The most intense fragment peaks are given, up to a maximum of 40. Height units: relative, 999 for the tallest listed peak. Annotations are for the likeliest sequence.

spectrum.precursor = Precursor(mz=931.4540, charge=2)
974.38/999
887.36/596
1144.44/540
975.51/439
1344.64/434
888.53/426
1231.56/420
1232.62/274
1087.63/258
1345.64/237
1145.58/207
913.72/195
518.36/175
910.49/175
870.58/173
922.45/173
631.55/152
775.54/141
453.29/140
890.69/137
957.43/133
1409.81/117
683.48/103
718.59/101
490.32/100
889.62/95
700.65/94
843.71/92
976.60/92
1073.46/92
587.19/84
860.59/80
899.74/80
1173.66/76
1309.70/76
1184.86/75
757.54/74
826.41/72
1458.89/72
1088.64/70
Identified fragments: 453.29 y3 +YDR, 683.48 y5 +ET, 887.36 y7 +GM[Oxidation], 974.38 y8 +S, 1087.63 y9 +I, 1144.44 y10 +G, 1231.56 y11 +S, 1344.64 y12 +L, 518.36 b5, 631.55 b6 +L, 718.59 b7 +S, 775.54 b8 +G, 1409.81 b14, 700.65 b7-H2O, 757.54 b8-H2O, 870.58 b9-H2O, 490.32 a5, 860.59 a9, 957.43 y8-NH3 or b10-H2O, 922.45 precursor-H2O++, 1088.64 y9 iso1, 1145.58 y10 iso1, 1232.62 y11 iso1, 1345.64 y12 iso1
Sequence: ALGYILSGISGM[Oxidation]ETYDR, almost certain, 99%
Elemental formula: C81H128N20O28S
Precursor mass error: +0.4 ppm
Explained intensity: 72%
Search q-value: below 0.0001
Neutral mass: 1860.893 Da

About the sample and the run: The study's record names Bathymodiolus thermophilus and Bathymodiolus azoricus. Experimental condition: material: gill tissue. Proteins were cut into peptides with trypsin. Fragment masses are of low resolution, good to about 0.5 m/z.